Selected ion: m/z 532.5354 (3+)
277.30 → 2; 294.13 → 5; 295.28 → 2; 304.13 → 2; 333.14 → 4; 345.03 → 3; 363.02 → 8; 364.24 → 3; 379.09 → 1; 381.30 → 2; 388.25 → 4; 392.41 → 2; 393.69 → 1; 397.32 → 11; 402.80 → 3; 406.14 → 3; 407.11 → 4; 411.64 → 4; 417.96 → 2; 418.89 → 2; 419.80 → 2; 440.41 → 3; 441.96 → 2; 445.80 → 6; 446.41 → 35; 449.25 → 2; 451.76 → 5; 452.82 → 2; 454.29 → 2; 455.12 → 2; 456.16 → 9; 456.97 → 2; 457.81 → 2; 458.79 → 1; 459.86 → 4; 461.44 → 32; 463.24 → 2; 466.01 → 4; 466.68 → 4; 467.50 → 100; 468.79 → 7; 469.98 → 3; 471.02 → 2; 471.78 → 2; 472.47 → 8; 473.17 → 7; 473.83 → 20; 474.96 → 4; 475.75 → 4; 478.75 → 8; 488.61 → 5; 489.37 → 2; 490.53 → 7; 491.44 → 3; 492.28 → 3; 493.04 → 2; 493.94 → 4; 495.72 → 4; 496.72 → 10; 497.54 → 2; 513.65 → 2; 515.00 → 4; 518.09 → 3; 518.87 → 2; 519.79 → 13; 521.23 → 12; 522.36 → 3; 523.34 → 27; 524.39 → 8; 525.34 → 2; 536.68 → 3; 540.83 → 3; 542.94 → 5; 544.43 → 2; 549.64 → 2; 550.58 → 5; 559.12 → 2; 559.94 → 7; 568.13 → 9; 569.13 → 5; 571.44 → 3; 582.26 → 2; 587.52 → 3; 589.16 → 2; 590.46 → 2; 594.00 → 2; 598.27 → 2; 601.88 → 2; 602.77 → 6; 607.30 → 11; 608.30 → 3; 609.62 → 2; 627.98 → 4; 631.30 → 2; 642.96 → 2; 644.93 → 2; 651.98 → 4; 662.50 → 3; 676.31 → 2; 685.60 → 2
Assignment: RHSHS(ph)HS(ph)PM(ox)STR (85%); alternatively RHS(ph)HSHS(ph)PM(ox)STR (5%)
Same sequence; the site is what is uncertain.
Error: -1.1 ppm; Intensity explained: 11%; Protein: Transformer-2 protein homolog beta (Tra2b, P62996); Protein positions: 93-104; Protein's organism: Mus musculus; Residues the ladder does not order: R1-S5, H6-S7, P8-R12
Assigned peaks under the best match: b7-H3PO4++ at 446.41, y5 at 607.30, y7++ at 456.16, b9-H3PO4++ at 568.13

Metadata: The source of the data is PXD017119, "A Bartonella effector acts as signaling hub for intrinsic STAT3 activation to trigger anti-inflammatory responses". Organism of origin: Mus musculus. Conditions of this sample: strain: JAWS II; extract: TiO2 phosphopeptide enrichment. Run on LTQ Orbitrap Elite. Fragment tolerance: 0.5 m/z.